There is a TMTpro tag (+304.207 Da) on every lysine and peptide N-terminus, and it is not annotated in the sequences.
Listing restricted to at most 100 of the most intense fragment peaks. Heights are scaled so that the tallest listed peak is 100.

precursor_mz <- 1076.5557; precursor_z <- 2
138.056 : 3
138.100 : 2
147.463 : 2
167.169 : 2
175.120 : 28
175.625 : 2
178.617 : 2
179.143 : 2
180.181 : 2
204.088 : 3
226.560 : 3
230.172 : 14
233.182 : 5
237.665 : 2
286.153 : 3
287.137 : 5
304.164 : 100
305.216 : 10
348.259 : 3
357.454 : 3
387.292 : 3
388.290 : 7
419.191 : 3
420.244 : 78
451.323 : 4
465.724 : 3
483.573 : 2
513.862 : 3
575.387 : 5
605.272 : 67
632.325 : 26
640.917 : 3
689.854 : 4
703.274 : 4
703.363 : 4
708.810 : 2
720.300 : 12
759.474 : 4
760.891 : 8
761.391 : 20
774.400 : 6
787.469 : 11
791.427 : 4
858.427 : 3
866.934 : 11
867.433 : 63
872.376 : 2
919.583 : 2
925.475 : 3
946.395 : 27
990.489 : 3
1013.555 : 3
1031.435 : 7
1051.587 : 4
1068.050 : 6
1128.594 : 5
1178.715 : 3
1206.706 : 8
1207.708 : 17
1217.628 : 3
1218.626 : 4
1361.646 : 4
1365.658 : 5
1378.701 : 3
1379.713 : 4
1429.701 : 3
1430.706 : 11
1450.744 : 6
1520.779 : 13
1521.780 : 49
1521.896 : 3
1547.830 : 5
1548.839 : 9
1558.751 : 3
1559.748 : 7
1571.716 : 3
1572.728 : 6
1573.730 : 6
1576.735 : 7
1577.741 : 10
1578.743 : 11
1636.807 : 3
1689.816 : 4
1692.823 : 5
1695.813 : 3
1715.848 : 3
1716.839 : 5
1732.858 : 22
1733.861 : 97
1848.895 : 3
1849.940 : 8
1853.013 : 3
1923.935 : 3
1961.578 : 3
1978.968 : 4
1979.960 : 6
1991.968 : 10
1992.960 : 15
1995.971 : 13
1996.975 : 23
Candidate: DPDAAKPEDWDER
Match probability: 99%
Mods: only the fixed ones
Matched intensity: 46%
Backbone bonds with an ion: 10 of 12
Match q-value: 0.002
From protein: Calreticulin (Calr, P14211)
Location: 210-222
Organism: Mus musculus
Peak labels: 175.120 [y1] | 286.153 [y2-H2O] | 287.137 [y2-NH3] | 304.164 [y2] | 305.216 [whole tag] | 419.191 [y3] | 420.244 [b1] | 575.387 [internal-AAK] | 605.272 [y4] | 632.325 [b3] | 689.854 [y8++] | 703.274 [y5-NH3] | 703.363 [b4] | 720.300 [y5] | 760.891 [y10++] | 774.400 [b5] | 787.469 [internal-PDAAK] | 858.427 [y12-NH3++] | 866.934 [y12++] | 946.395 [y7] | 1178.715 [a6] | 1206.706 [b6] | 1378.701 [y8] | 1379.713 [y8 M+1] | 1520.779 [y10] | 1547.830 [b9] | 1548.839 [b9 M+1] | 1732.858 [y12]

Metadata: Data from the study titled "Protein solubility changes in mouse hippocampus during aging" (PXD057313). Material from Mus musculus was analysed. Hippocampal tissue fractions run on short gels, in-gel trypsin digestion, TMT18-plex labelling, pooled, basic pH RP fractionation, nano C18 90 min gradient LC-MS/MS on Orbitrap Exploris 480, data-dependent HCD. Sample details: run type: fraction series; material: hippocampus; fraction: 14. Proteolysis was carried out with trypsin. The mass spectrometer used was Orbitrap Exploris 480, with HCD as the fragmentation method.